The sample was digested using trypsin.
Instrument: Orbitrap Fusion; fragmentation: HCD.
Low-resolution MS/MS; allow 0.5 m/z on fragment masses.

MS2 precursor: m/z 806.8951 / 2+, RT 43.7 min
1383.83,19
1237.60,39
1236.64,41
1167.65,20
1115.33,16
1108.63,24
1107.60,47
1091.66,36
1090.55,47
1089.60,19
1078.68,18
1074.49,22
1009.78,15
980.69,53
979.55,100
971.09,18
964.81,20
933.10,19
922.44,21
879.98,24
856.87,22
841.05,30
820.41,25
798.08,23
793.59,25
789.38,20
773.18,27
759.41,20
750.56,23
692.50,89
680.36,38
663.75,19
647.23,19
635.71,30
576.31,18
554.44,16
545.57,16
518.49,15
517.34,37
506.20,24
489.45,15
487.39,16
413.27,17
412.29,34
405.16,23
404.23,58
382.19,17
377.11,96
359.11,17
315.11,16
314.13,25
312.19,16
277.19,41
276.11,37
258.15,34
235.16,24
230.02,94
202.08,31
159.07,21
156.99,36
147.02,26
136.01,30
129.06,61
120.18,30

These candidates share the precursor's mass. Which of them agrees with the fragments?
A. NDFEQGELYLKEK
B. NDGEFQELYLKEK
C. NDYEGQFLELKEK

Best fit: A
Series b and y, matched ions: 18 for A, 13 for B and 9 for C.

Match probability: 99%
Fragment annotation: 147.02 -> y1; 276.11 -> y2; 404.23 -> y3; 517.34 -> y4; 680.36 -> y5; 793.59 -> y6; 922.44 -> y7; 979.55 -> y8; 1107.60 -> y9; 554.44 -> y9^2; 1236.64 -> y10; 1383.83 -> y11; 692.50 -> y11^2; 230.02 -> b2; 377.11 -> b3; 506.20 -> b4; 820.41 -> b7; 129.06 -> y1-H2O; 258.15 -> y2-H2O; 1089.60 -> y9-H2O; 1090.55 -> y9-NH3; 359.11 -> b3-H2O; 202.08 -> a2; 798.08 -> precursor-H2O^2; 120.18 -> imm(F); 136.01 -> imm(Y); 518.49 -> y4 iso1; 980.69 -> y8 iso1; 1091.66 -> y9-NH3 iso1; 1108.63 -> y9 iso1; 1237.60 -> y10 iso1